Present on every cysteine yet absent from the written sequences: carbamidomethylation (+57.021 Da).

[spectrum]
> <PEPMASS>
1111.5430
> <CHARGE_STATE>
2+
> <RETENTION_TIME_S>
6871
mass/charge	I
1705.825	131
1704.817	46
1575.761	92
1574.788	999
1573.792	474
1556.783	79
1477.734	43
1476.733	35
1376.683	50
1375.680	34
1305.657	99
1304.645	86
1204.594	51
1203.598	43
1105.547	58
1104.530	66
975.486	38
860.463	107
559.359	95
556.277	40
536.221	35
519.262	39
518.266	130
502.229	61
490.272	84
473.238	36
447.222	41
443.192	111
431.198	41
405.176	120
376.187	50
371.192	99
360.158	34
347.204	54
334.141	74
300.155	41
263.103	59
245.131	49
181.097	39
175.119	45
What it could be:
1. AAFDLMPTATVEDWDVIATR, probability 0.99
Mods: none
Formula: C99H152N24O32S
Calculated monoisotopic mass: 2221.0725 Da
Error: -0.5 ppm
Share of listed intensity explained: 49%
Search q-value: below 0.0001
Residues whose order the peaks leave open: A1-D4, W14-D15, V16-I17, A18-T19
Interpreted peaks: y(1) 175.119; y(3) 347.204; y(5) 559.359; y(7) 860.463; y(8) 975.486; y(9) 1104.530; y(10) 1203.598; y(11) 1304.645; y(12) 1375.680; y(13) 1476.733; y(14) 1573.792; y(15) 1704.817; b(4) 405.176; b(5) 518.266; internal AFD 334.141; internal DLM 360.158; internal PTAT 371.192; internal FDL 376.187; internal AFDL 447.222; y(10)+i 1204.594; y(11)+i 1305.657; y(12)+i 1376.683; y(13)+i 1477.734

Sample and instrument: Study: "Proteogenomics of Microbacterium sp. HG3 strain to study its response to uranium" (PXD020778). Derived from Microbacterium sp. Sample conditions: strain: HG3. enzyme=trypsin. Acquisition was done on Q Exactive HF.